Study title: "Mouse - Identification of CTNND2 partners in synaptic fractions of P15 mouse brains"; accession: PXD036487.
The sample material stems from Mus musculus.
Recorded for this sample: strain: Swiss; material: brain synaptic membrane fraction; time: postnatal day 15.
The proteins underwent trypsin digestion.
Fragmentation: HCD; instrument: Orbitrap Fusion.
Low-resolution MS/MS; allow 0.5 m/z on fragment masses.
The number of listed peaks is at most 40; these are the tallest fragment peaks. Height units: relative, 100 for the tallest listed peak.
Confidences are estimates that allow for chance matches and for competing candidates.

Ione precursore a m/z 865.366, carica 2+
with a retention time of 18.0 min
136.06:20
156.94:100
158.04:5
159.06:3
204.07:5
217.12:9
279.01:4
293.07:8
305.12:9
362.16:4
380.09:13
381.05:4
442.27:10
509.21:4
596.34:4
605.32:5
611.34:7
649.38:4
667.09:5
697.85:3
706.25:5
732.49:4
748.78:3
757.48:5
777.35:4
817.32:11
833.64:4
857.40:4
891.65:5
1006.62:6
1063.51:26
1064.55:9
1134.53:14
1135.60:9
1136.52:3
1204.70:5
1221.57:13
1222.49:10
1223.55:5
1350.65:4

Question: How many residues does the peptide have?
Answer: Residue count: 16.

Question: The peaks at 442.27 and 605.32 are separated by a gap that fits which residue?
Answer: The residue mass of tyrosine (Y) is 163.06, which matches the gap of 163.05.

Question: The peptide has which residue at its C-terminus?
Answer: Lysine, written K.

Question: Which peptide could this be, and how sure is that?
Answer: TDYESAGDNATYHGTK (confidence 99%)

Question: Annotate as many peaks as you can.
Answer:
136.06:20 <imm(Y)>
156.94:100 <?>
158.04:5 <?>
159.06:3 <?>
204.07:5 <?>
217.12:9 <b2>
279.01:4 <?>
293.07:8 <?>
305.12:9 <y3>
362.16:4 <b3-H2O>
380.09:13 <b3>
381.05:4 <b3 iso1>
442.27:10 <y4>
509.21:4 <b4>
596.34:4 <b5>
605.32:5 <y5>
611.34:7 <y12(2+)>
649.38:4 <b6-H2O>
667.09:5 <?>
697.85:3 <?>
706.25:5 <b7-H2O>
732.49:4 <?>
748.78:3 <?>
757.48:5 <y14(2+)>
777.35:4 <y7>
817.32:11 <?>
833.64:4 <?>
857.40:4 <?>
891.65:5 <?>
1006.62:6 <y9>
1063.51:26 <y10>
1064.55:9 <y10 iso1>
1134.53:14 <y11>
1135.60:9 <y11 iso1>
1136.52:3 <?>
1204.70:5 <?>
1221.57:13 <y12>
1222.49:10 <y12 iso1>
1223.55:5 <?>
1350.65:4 <y13>

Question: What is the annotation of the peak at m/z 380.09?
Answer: The identity of the m/z 380.09 peak is b3: the first 3 residues (TDY), charge 1+.

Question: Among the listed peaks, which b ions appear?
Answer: b2, b3, b4 and b5.

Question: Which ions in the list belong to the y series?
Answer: y3, y4, y5, y7, y9, y10, y11, y12, y13 and y14.

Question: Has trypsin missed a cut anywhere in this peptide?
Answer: Count: 0.